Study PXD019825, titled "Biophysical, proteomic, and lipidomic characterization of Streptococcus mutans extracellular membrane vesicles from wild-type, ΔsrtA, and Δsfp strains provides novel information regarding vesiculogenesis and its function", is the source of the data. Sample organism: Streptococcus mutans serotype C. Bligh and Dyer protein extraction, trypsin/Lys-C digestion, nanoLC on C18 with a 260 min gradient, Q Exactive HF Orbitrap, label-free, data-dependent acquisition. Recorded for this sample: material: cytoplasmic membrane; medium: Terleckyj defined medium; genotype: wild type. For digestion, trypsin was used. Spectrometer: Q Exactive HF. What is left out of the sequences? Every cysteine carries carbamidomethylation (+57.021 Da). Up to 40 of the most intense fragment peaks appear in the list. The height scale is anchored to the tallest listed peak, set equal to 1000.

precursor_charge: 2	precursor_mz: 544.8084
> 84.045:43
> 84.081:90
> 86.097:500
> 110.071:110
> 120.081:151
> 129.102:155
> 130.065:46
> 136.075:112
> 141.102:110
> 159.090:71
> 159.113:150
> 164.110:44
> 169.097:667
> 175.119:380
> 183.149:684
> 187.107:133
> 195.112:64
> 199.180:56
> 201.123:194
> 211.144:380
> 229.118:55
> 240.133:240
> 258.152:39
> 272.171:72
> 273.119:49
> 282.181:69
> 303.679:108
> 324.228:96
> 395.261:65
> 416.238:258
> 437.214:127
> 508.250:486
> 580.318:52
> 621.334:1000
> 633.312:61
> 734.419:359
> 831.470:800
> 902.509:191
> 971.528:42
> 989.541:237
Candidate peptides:
  VSAPIIAFDR	99%
Modified residues: none
Chemical formula: C50H81N13O14
Intensity explained: 83%
Cleavages seen: 8 of 9
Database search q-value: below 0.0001
Organism: Streptococcus mutans
Measured neutral mass: 1087.602 Da
Stretches of unproven order: F8-D9
Peak identities: 86.097 imm(L/I), 120.081 imm(F), 159.113 a2, 169.097 b2-H2O, 175.119 y1, 183.149 int. PI-CO, 187.107 b2, 211.144 int. PI, 240.133 b3-H2O, 273.119 y2-NH3, 282.181 int. API, 324.228 int. PII, 395.261 int. APII, 416.238 y7++, 437.214 y3, 508.250 y4, 621.334 y5, 734.419 y6, 831.470 y7, 902.509 y8, 971.528 y9-H2O, 989.541 y9